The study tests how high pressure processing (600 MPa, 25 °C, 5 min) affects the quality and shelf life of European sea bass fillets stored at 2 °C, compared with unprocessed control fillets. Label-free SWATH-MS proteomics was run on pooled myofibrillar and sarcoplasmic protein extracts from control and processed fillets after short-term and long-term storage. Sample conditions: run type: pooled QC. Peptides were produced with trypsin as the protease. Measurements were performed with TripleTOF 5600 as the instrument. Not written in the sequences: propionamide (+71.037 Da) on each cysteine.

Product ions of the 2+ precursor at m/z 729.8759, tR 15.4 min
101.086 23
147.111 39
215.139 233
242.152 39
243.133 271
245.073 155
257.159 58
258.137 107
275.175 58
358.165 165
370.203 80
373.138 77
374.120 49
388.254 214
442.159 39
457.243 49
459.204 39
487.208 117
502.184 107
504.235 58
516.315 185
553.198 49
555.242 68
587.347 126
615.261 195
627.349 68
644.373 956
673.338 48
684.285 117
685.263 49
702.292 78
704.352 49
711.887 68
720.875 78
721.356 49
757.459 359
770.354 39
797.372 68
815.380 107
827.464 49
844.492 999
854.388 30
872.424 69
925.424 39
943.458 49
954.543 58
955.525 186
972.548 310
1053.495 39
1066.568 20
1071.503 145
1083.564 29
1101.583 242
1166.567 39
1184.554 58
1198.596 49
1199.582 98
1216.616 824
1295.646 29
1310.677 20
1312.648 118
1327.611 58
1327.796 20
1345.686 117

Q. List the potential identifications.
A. IEDEQSLGAQLQK (99%)

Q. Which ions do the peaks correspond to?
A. y8 at 844.492, y6 at 644.373, y11 at 1216.616, y7 at 757.459, y9 at 972.548, b2 at 243.133, y10 at 1101.583, a2 at 215.139, y3 at 388.254, b5 at 615.261, y9-NH3 at 955.525, y4 at 516.315, b3 at 358.165, b10 at 1071.503, y5 at 587.347, b12 at 1312.648, y12 at 1345.686, b4 at 487.208, b6-H2O at 684.285, b7 at 815.380, y11-NH3 at 1199.582, b6 at 702.292, parent-H2O^2 at 720.875, int(DEQ) at 373.138, b7-H2O at 797.372, y6-NH3 at 627.349, y2-H2O at 257.159, y2 at 275.175, y9-H2O at 954.543, int(EDE) at 374.120, b6-NH3 at 685.263, parent-NH3^2 at 721.356, y8-NH3 at 827.464, y11-H2O at 1198.596, y12^2 at 673.338, int(QL) at 242.152, b9-H2O at 925.424, b10-H2O at 1053.495, b11-H2O at 1166.567, y1 at 147.111, b8-H2O at 854.388, y10-H2O at 1083.564